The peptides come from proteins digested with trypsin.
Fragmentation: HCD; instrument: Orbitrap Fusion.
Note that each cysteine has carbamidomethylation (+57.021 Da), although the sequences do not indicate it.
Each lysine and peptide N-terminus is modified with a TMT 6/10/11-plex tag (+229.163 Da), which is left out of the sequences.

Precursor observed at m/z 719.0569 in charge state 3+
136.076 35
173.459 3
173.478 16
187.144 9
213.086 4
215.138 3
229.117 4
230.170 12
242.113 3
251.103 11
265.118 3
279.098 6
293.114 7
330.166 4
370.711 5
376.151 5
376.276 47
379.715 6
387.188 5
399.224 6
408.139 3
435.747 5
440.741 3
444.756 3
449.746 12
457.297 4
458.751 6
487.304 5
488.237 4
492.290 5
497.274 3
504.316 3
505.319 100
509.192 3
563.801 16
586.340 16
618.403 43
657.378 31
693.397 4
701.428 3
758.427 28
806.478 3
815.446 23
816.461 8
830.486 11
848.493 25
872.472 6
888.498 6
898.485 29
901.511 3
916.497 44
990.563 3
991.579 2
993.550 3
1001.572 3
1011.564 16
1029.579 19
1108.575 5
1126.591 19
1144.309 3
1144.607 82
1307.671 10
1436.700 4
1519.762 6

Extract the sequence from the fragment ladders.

The 3+ precursor ion, m/z 719.0569, has neutral mass 2154.149 Da.

Reading the y ions from the C-terminus, with water plus a proton (19.018) as the start:
y1 376.276: +357.258 = K(+229.16)
y2 505.319: +129.043 = E
y3 618.403: +113.084 = L/I
y5 848.493: +230.090 = tentatively E + T, or M + V, order unknown
y6 1011.564: +163.071 = Y
y7 1126.591: +115.027 = D
How far from the last y ion to MH+? 1028.57 = an unresolved gap

b series (read from the N-terminus; start 1.007, a proton):
b2 457.297: +456.290 = tentatively A + R, or L/I + N, or Q + V, after taking off the terminal +229.16, order unknown
b3 586.340: +129.043 = E
b4 657.378: +71.038 = A
b5 758.427: +101.049 = T
b6 815.446: +57.019 = G
b7 916.497: +101.051 = T
b8 1029.579: +113.082 = L/I
b9 1144.607: +115.028 = D
b10 1307.671: +163.064 = Y
b11 1436.700: +129.029 = E

Across the two ladders, b 1436.700 to the complement of y 618.403: 101.06 = T

Result: {456.290}EATGTLDYETLEK, incomplete where a mass is shown. L stands for leucine or isoleucine, which have the same mass.

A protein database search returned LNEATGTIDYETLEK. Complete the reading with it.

Gap 456.290 -> (+229.16)-LN (456.290)
Peptide mass: 2154.146 Da (calculated).

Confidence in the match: confident, 99%
Annotation: 376.276 = y1 | 505.319 = y2 | 618.403 = y3 | 848.493 = y5 | 1011.564 = y6 | 1126.591 = y7 | 563.801 = y7++ | 457.297 = b2 | 586.340 = b3 | 657.378 = b4 | 758.427 = b5 | 815.446 = b6 | 916.497 = b7 | 1029.579 = b8 | 1144.607 = b9 | 1307.671 = b10 | 1436.700 = b11 | 487.304 = y2-H2O | 830.486 = y5-H2O | 993.550 = y6-H2O | 497.274 = y6-H2O++ | 1108.575 = y7-H2O | 898.485 = b7-H2O | 1519.762 = b12-H2O | 888.498 = a7 | 187.144 = int. TI-CO | 215.138 = int. TI | 229.117 = int. ID | 251.103 = int. DY-CO | 265.118 = int. YE-CO | 279.098 = int. DY | 293.114 = int. YE | 330.166 = int. TID | 387.188 = int. GTID | 408.139 = int. DYE | 509.192 = int. DYET | 136.076 = imm(Y) | 230.170 = intact tag